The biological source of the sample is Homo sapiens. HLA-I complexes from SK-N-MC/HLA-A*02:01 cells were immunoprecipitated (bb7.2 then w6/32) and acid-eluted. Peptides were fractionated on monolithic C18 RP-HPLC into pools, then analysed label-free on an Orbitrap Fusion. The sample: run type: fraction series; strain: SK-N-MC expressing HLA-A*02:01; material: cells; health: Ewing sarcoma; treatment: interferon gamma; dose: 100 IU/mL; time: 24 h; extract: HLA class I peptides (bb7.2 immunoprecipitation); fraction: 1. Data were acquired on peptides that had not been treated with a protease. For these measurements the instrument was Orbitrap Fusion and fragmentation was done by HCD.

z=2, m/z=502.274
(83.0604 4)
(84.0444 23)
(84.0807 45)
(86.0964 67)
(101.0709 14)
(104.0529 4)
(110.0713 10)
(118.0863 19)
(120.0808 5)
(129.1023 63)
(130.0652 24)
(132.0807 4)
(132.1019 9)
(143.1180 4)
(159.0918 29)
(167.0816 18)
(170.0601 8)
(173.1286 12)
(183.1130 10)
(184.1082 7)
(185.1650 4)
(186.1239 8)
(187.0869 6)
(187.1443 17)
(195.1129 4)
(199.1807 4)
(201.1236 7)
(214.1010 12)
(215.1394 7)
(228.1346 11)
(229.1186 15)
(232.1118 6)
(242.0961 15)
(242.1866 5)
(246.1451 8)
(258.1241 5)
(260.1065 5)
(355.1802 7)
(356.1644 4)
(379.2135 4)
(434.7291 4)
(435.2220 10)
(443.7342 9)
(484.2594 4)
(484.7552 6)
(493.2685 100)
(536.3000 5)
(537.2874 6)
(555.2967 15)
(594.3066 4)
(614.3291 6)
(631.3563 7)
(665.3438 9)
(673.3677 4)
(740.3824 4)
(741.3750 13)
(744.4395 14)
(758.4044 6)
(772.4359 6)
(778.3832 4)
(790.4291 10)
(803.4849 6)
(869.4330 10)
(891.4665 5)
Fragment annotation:
118.09 → y1
246.15 → y2
631.36 → y5
744.44 → y6
260.11 → b2
758.40 → b6
443.73 → b7²⁺
228.13 → y2-H2O
229.12 → y2-NH3
614.33 → y5-NH3
242.10 → b2-H2O
355.18 → b3-H2O
356.16 → b3-NH3
484.26 → b4-NH3
555.30 → b5-NH3
741.38 → b6-NH3
869.43 → b7-NH3
434.73 → b7-H2O²⁺
435.22 → b7-NH3²⁺
101.07 → a1
232.11 → a2
493.27 → precursor-H2O²⁺
242.19 → int. IK
258.12 → int. AW
84.04 → immonium Q-NH3
84.08 → immonium K-NH3
86.10 → immonium L/I
104.05 → immonium M
159.09 → immonium W
Top candidate: QMIKAWQV [98%]
Calculated monoisotopic mass: 1002.5321 Da; Explained intensity: 60%; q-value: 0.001; Protein: Modulator of apoptosis 1 (MOAP1, Q96BY2); Protein positions: 190-197; Precursor neutral mass: 1002.533 Da